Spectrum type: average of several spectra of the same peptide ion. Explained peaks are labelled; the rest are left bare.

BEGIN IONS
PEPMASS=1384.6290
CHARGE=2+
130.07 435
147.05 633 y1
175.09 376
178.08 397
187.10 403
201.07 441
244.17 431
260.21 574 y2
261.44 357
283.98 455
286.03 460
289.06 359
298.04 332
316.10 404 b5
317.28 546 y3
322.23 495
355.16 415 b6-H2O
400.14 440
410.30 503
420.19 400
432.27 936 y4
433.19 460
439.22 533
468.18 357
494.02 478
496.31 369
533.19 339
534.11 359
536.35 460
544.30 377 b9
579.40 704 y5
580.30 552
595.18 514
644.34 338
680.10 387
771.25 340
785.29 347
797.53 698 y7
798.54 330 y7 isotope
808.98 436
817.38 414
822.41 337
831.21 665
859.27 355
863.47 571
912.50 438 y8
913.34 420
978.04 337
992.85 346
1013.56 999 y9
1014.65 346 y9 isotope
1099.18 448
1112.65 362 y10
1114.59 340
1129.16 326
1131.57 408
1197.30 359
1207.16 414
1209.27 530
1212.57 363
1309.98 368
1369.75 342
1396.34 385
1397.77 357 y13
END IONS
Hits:
1. SGGGGGGGGGGGGGGSGGANVAN[Deamidated]VVTDAFFN[Deamidated]GIK - 65%
2. SGGGGGGGGGGGGGGSGGAN[Deamidated]VANVVTDAFFN[Deamidated]GIK - 20%
Protein's organism: Zea mays

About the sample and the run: Sample: Zea mays. Fragmentation = HCD. Fragment tolerance: 0.5 m/z.